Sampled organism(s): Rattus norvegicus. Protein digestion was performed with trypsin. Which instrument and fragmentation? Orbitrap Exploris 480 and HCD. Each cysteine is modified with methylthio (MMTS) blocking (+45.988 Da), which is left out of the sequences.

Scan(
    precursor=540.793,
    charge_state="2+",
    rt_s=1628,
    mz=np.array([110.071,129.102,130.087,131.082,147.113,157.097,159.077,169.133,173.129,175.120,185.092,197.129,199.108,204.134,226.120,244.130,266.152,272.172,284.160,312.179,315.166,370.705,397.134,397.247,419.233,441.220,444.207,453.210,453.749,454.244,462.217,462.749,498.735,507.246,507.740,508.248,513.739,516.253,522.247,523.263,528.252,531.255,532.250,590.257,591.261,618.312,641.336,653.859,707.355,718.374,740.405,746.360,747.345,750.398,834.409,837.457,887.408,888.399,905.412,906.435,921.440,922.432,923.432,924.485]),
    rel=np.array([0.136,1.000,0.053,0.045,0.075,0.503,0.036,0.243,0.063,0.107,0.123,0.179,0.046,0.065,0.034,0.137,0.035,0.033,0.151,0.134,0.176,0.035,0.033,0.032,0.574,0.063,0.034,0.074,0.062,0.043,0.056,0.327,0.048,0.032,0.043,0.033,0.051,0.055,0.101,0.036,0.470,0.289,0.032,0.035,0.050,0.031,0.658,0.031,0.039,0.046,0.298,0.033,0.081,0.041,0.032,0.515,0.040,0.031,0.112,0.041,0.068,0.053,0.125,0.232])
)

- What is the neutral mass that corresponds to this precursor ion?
  A neutral mass of 1079.571 Da follows from (m/z − 1.00728) × 2.

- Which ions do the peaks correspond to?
  175.120 y1, 312.179 y2, 441.220 y3, 528.252 y4, 641.336 y5, 740.405 y6, 370.705 y6++, 837.457 y7, 419.233 y7++, 924.485 y8, 462.749 y8++, 157.097 b2, 244.130 b3, 453.749 y8-H2O++, 226.120 b3-H2O, 129.102 a2, 169.133 PV-CO internal, 185.092 SP internal, 197.129 PV internal, 266.152 VSP-H2O internal, 284.160 VSP internal, 397.247 SPVI internal, 110.071 imm. H

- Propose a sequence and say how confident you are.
  GVSPVISEHR, almost certain

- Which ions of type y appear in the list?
  y1, y2, y3, y4, y5, y6, y7 and y8.

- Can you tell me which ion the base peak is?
  m/z: 129.102 | Ion: a2 | Description: the first 2 residues (GV), charge 1+, minus CO

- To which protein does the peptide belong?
  Ataxin 2 (Atxn2, A0A8I5ZRB2), residues 883 to 892; number of other genes with the same peptide: 1.

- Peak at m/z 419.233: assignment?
  The ion y7++ gives the peak at m/z 419.233; it corresponds to the last 7 residues (PVISEHR), charge 2+.